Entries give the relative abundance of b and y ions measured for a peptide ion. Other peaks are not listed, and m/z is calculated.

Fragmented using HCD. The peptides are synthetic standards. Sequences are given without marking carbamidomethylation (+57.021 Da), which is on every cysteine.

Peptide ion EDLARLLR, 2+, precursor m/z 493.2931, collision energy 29
175.119 : 33 (y1)
245.077 : 12 (b2)
314.716 : 5 (y5^2+)
358.161 : 6 (b3)
371.258 : 100 (y6^2+)
428.772 : 12 (y7^2+)
429.198 : 4 (b4)
557.388 : 5 (y4)
628.425 : 9 (y5)
741.509 : 1 (y6)
811.467 : 10 (b7)

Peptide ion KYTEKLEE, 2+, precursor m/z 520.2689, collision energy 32
148.060 : 36 (y1)
277.103 : 14 (y2)
292.166 : 25 (b2)
382.221 : 3 (b6^2+)
390.187 : 8 (y3)
393.213 : 8 (b3)
446.742 : 19 (b7^2+)
518.282 : 42 (y4)
522.256 : 42 (b4)
647.325 : 22 (y5)
650.351 : 25 (b5)
748.372 : 100 (y6)
763.435 : 17 (b6)
892.477 : 8 (b7)
911.436 : 75 (y7)

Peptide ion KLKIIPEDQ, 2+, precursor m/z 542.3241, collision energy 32
147.076 : 47 (y1)
242.186 : 9 (b2)
262.103 : 49 (y2)
370.281 : 13 (b3)
391.146 : 4 (y3)
469.289 : 13 (b8^2+)
483.365 : 21 (b4)
488.199 : 100 (y4)
596.449 : 65 (b5)
601.283 : 16 (y5)
693.502 : 5 (b6)
822.545 : 21 (b7)
842.462 : 7 (y7)
937.572 : 21 (b8)